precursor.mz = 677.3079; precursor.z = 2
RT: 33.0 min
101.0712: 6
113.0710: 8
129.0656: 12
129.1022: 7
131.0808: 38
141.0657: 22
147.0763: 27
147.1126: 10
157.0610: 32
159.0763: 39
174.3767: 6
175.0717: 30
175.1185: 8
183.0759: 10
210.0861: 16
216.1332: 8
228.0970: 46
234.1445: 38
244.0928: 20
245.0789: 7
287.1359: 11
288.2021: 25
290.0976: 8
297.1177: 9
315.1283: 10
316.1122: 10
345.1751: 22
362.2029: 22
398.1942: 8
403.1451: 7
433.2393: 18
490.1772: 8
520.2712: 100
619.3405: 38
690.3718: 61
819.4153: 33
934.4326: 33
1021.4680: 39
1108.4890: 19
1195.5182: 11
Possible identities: {"ASSSSDEAVSAQSK": "99%"}
Formula: C52H88N16O26
Explained intensity: 77%
Bonds covered: 10 of 13
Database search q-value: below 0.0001
Stretches of unproven order: A1-S2, S5-D6
What each peak is: immonium Q = 101.0712, y_1-H2O = 129.1022, a_2 = 131.0808, b_2-H2O = 141.0657, int(SS-CO) = 147.0763, y_1 = 147.1126, int(SS-H2O) = 157.0610, b_2 = 159.0763, int(SS) = 175.0717, y_2-H2O = 216.1332, b_3-H2O = 228.0970, y_2 = 234.1445, int(SAQ) = 287.1359, int(SSD) = 290.0976, b_4-H2O = 315.1283, int(DEA) = 316.1122, y_3-NH3 = 345.1751, y_3 = 362.2029, int(SDEA) = 403.1451, y_4 = 433.2393, y_5 = 520.2712, y_6 = 619.3405, y_7 = 690.3718, y_8 = 819.4153, y_10 = 1021.4680

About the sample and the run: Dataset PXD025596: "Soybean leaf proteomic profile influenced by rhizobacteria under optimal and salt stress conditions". Biological source: Glycine max. Soybean seeds were inoculated with the rhizobacteria Rhizobium sp. SL42, Hydrogenophaga sp. SL48, or both, with or without Bradyrhizobium japonicum, and grown under optimal or 150 mM NaCl conditions. Leaf proteomes were compared between inoculated and control plants to study growth promotion and salt stress responses. The sample: material: leaf; setting: growth chamber, vermiculite; time: 28 days after planting. Peptides were generated by digestion with trypsin. Instrument = Q Exactive HF.